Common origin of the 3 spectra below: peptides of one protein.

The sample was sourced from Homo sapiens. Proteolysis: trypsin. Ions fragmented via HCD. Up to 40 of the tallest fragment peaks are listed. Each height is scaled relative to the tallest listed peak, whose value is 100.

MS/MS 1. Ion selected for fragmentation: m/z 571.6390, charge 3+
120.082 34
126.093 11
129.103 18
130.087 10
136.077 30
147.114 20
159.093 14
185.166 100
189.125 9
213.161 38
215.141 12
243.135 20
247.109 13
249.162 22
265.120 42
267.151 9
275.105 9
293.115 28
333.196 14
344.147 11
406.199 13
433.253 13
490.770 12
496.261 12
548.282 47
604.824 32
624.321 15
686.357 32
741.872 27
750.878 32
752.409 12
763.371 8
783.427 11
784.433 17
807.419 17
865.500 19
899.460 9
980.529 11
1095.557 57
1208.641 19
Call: VLEYLN(deam)DLKQYWK (0.99)
Identified fragments: y1+ 147.114, y2+ 333.196, y3+ 496.261, y4+ 624.321, y5+ 752.409, y6+ 865.500, y6++ 433.253, y7+ 980.529, y7++ 490.770, y8+ 1095.557, y8++ 548.282, y9+ 1208.641, y9++ 604.824, y10++ 686.357, y11++ 750.878, y12++ 807.419, b2+ 213.161, y1-H2O+ 129.103, y1-NH3+ 130.087, y11-H2O++ 741.872, a2+ 185.166, int LE-CO 215.141, int LE 243.135, int EY-CO 265.120, int EY-H2O 275.105, int EY 293.115, int LN(deam)D 344.147, int LEY 406.199, imm. Y 136.077, imm. W 159.093

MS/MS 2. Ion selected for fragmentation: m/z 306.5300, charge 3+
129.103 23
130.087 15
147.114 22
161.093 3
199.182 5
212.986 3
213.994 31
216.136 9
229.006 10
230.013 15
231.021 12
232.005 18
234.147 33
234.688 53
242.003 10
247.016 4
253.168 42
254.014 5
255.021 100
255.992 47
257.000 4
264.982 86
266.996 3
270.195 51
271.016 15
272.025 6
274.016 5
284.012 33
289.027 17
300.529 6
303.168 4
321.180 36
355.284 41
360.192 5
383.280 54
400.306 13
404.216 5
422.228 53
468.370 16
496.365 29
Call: LRLITSSK (0.90)
Identified fragments: y1+ 147.114, y2+ 234.147, y3+ 321.180, y3++ 161.093, y4+ 422.228, b2+ 270.195, b3+ 383.280, b4+ 496.365, y1-H2O+ 129.103, y1-NH3+ 130.087, y2-H2O+ 216.136, y3-H2O+ 303.168, y4-H2O+ 404.216, b2-NH3+ 253.168, a3+ 355.284, a4+ 468.370, p-H2O+++ 300.529

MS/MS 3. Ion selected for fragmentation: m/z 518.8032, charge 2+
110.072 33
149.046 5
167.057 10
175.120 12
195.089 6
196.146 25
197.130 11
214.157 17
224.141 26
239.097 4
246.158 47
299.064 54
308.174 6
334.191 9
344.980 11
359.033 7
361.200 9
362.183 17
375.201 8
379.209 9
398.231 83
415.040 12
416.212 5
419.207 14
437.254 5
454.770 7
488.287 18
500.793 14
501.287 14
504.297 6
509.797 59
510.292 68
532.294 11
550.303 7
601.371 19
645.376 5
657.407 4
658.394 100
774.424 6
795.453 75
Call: QLHGLLQ(deam)AR (0.99)
Identified fragments: y1+ 175.120, y2+ 246.158, y3+ 375.201, y4+ 488.287, y5+ 601.371, y6+ 658.394, y7+ 795.453, y7++ 398.231, y8++ 454.770, b3+ 379.209, b2-H2O+ 224.141, b3-H2O+ 361.200, b3-NH3+ 362.183, b4-NH3+ 419.207, b5-NH3+ 532.294, b6-NH3+ 645.376, b7-NH3+ 774.424, a2+ 214.157, p-H2O++ 509.797, p-NH3++ 510.292, int HG 195.089, int LHG 308.174, imm. H 110.072

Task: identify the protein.
Multiple inositol polyphosphate phosphatase 1 (MINPP1, Q9UNW1).

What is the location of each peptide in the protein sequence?
QLHGLLQAR (104-112), LRLITSSK (177-184), VLEYLNDLKQYWK (312-324).

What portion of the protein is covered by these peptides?
Covered residues: 30/487 (6%).